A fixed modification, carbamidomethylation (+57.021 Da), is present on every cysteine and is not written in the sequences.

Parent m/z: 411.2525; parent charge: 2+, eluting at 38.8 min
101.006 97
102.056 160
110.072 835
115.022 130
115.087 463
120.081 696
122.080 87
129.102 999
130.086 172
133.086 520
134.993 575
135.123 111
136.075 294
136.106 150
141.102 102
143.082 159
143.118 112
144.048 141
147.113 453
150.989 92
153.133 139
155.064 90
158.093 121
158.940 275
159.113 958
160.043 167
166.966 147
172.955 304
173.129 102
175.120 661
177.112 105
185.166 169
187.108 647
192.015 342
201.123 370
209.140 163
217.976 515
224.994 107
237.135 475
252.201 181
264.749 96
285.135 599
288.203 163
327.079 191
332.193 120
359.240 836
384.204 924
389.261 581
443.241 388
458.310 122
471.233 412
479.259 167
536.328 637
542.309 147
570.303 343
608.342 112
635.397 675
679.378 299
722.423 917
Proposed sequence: VSVFHVK[Label:13C(6)], confident
Formula: C33[13C]6H62N10O9
Precursor mass error: +0.2 ppm
Bonds covered: 6 of 6
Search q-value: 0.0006
Protein: RNA polymerase II elongation factor ELL (Ell, O08856)
Species: Mus musculus
Observed mass: 820.490 Da
Peak labels: 110.072: immonium H, 120.081: immonium F, 135.123: y(1)-H2O+, 136.106: y(1)-NH3+, 153.133: y(1)+, 159.113: a(2)+, 187.108: b(2)+, 252.201: y(2)+, 384.204: int(VFH), 389.261: y(3)+, 471.233: int(SVFH), 536.328: y(4)+, 542.309: a(5)+, 570.303: b(5)+, 635.397: y(5)+, 722.423: y(6)+

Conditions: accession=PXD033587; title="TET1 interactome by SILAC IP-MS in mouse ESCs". The sample derives from Mus musculus. Experimental condition: material: embryonic stem cells; silac mix: Tet1 FLAG IP (light) vs empty vector IP (heavy). Digestion of the proteins employed trypsin. The fragmentation method was HCD, and the measurements were made on LTQ Orbitrap Velos.